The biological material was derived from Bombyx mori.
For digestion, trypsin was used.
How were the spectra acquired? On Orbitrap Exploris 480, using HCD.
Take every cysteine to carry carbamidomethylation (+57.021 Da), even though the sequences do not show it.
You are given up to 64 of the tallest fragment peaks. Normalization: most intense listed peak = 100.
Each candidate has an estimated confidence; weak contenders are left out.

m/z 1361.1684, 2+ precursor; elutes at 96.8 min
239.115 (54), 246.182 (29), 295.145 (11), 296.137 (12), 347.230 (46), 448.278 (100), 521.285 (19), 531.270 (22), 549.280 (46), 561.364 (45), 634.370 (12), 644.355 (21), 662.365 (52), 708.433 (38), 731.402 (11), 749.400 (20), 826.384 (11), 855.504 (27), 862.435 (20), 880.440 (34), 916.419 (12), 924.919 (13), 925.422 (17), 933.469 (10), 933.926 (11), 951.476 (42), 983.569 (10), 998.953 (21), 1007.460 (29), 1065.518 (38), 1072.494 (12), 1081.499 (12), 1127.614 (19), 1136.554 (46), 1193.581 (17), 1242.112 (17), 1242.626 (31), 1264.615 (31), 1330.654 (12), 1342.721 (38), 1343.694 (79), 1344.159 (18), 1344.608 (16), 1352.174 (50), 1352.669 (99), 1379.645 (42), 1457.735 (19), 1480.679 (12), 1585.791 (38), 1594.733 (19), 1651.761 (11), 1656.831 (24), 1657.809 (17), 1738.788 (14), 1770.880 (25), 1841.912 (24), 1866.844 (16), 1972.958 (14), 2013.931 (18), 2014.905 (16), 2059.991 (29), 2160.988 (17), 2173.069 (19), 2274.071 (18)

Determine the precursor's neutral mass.
Take the m/z, subtract 1.00728, multiply what remains by 2, and you get 2720.322 Da.

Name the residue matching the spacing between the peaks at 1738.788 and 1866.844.
The residue matching the gap of 128.056 is glutamine (Q), residue mass 128.059.

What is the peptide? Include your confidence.
HTGPGVLSMANAGADTNGSQFFITTVK
How sure: confident

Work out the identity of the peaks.
448.278 y4, 1352.669 prec-NH3(2+), 239.115 b2, 662.365 b7, 1352.174 prec-H2O(2+), 1136.554 b12, 347.230 y3, 549.280 b6, 561.364 y5, 951.476 b10, 1379.645 b15, 708.433 y6, 1585.791 y15, 1065.518 b11, 880.440 b9, 1264.615 b14, 1007.460 b21(2+), 2059.991 y20, 246.182 y2, 855.504 y7, 1770.880 y17, 1841.912 y18, 1656.831 y16, 531.270 b6-H2O, 644.355 b7-H2O, 998.953 b21-NH3(2+), 862.435 b9-H2O, 749.400 b8, 2173.069 y21, 1127.614 y10, 1457.735 y13, 521.285 a6, 1594.733 b17, 2274.071 b23, 2013.931 b21, 1193.581 b13, 925.422 b20-NH3(2+), 1242.112 y25(2+), 2160.988 b22, 1866.844 b20, 1972.958 y19, 1738.788 b19, 924.919 b20-H2O(2+), 1480.679 b16, 296.137 b3, 634.370 a7, 1651.761 b18, 933.926 b20(2+), 295.145 internal FF, 826.384 b18(2+), 933.469 b10-H2O, 983.569 y8

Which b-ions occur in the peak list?
b2, b3, b6, b7, b8, b9, b10, b11, b12, b13, b14, b15, b16, b17, b18, b19, b20, b21, b22 and b23.

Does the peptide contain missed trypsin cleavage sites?
Count: 0.